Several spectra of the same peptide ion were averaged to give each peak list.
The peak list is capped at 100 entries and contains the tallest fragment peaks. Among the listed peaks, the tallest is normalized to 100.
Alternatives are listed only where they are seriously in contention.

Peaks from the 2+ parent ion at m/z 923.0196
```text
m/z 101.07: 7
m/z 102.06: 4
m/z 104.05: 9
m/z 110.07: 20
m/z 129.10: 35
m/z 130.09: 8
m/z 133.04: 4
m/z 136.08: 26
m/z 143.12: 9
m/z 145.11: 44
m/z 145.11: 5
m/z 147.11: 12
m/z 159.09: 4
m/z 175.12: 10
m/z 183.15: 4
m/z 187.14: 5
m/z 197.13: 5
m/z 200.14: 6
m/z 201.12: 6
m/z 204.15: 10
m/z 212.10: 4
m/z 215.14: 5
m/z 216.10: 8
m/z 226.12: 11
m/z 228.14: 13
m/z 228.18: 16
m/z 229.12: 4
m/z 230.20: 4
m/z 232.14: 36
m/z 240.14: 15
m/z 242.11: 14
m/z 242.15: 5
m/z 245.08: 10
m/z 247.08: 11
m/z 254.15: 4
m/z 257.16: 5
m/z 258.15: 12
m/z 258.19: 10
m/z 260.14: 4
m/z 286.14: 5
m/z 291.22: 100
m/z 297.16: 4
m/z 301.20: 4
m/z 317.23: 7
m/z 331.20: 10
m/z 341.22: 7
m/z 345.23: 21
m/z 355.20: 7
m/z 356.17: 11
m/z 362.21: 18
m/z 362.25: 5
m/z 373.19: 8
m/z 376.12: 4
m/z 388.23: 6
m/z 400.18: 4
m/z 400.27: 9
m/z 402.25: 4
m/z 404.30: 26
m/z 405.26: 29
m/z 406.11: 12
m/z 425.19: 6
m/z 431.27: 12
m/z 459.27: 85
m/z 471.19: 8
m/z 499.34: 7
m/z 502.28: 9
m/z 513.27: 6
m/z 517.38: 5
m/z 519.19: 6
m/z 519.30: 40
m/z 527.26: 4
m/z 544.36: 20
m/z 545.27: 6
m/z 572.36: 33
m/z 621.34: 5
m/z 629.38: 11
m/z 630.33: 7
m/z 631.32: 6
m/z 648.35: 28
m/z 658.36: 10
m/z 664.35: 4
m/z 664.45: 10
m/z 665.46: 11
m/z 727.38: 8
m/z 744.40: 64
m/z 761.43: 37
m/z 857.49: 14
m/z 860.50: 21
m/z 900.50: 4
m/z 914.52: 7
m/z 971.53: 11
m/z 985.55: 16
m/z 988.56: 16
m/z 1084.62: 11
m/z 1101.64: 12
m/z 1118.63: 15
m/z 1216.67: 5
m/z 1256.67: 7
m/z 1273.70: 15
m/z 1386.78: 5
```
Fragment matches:
101.07,Q immonium
102.06,E immonium
145.11,cleaved tag
200.14,internal-LN-CO
201.12,internal-DI-CO
204.15,a1
228.14,internal-LN
229.12,internal-DI
232.14,b1
242.15,internal-IQ
286.14,internal-LGD
291.22,y1
317.23,a2
341.22,internal-LNL
345.23,b2
388.23,y2-NH3
400.18,internal-NLGD
405.26,y2
431.27,a3
459.27,b3
502.28,y3-NH3
519.30,y3
544.36,a4
572.36,b4
629.38,b5
631.32,y4-NH3
648.35,y4
727.38,b6-NH3
744.40,b6
761.43,y5
857.49,b7
860.50,y6
914.52,prec-NH3 2+
971.53,y7-NH3
985.55,b8
988.56,y7
1084.62,b9
1101.64,y8
1216.67,y9
1256.67,y10-NH3
1273.70,y10
1386.78,y11
ID: (itraq4)-SLNLGDIQVLENNK(itraq4)
Reliability: 99%
Lower-ranked matches: none close
Modifications: an iTRAQ 4-plex tag on the N-terminus and an iTRAQ 4-plex tag on K14
Residues the ladder does not order: none

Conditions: Taxonomy: Plasmodium falciparum. Fragmentation mode: HCD.